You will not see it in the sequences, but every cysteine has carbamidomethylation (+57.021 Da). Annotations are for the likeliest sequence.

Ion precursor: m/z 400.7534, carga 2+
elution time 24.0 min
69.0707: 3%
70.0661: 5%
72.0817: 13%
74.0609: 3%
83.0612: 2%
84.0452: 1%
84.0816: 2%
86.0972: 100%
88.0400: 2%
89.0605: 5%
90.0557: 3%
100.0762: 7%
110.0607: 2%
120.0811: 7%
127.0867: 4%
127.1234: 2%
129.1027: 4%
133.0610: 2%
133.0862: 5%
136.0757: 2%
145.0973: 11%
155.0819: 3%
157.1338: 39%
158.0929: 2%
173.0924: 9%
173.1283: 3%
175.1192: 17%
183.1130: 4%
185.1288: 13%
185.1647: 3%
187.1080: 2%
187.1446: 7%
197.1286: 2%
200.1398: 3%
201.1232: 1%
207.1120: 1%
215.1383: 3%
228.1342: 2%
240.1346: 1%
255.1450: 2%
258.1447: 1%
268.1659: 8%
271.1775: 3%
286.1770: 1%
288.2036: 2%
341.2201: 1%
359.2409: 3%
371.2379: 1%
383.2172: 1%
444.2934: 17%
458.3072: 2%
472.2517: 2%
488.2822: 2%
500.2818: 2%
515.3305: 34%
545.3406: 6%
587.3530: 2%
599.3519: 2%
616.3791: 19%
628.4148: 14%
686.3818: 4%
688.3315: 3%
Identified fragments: 175.1192 -> y1+ | 288.2036 -> y2+ | 359.2409 -> y3+ | 488.2822 -> y4+ | 616.3791 -> y5+ | 185.1288 -> b2+ | 158.0929 -> y1-NH3+ | 271.1775 -> y2-NH3+ | 599.3519 -> y5-NH3+ | 157.1338 -> a2+ | 200.1398 -> int. AK | 240.1346 -> int. KE-H2O | 258.1447 -> int. KE | 84.0452 -> Imm-E-H2O | 84.0816 -> Imm-K-NH3 | 86.0972 -> Imm-L/I
Rank 1: LAKEALR
Match probability: 0.35
Alternative assignments: AIASVLAR, 0.25; LAASAVIR, 0.10; ALASVLAR, 0.05; other, 0.25

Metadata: The sample was obtained from Myxococcus xanthus DK 1622. Recorded for this sample: strain: DK1622 derivative. Cleaved with trypsin. Recorded on Q Exactive.